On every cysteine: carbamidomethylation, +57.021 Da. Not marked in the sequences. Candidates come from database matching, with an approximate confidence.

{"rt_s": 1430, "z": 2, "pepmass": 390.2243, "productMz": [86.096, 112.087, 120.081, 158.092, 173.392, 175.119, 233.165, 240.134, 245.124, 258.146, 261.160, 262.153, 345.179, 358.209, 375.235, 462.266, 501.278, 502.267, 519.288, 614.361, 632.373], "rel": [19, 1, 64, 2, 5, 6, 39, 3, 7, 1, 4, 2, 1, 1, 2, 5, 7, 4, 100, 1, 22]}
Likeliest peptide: FLGSISR
Conf.: 0.99
Other possibilities: none in contention
Formula: C35H58N10O10 | Bond coverage: 6 of 6 | Protein: Low-affinity putrescine importer PlaP (plaP2, A0A0D8FT58) | Species: Ferrimicrobium acidiphilum | Measured neutral mass: 778.434 Da | Residues the ladder does not order: none
Ions assigned: 175.119 [y1]; 262.153 [y2]; 375.235 [y3]; 462.266 [y4]; 519.288 [y5]; 632.373 [y6]; 261.160 [b2]; 158.092 [y1-NH3]; 245.124 [y2-NH3]; 358.209 [y3-NH3]; 501.278 [y5-H2O]; 502.267 [y5-NH3]; 614.361 [y6-H2O]; 233.165 [a2]; 240.134 [LGS-H2O internal]; 258.146 [LGS internal]; 345.179 [GSIS internal]; 86.096 [L/I immonium]; 112.087 [R-NH3 immonium]; 120.081 [F immonium]

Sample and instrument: The sample was prepared from Ferrimicrobium acidiphilum DSM 19497. The study asks which respiratory proteins let the acidophilic actinobacterium Ferrimicrobium acidiphilum oxidise extracellular ferrous iron, combining in situ absorbance kinetics on intact cells with genomic and proteomic analysis. For the proteome, a single cell pellet was digested and fractionated offline into 12 fractions, each analysed by LC-MS/MS. Recorded for this sample: run type: fraction series; strain: DSM 19497; material: cells; fraction: basic reverse phase fraction 12. Protein cleavage by trypsin. MS/MS on Orbitrap Fusion, fragmentation by HCD.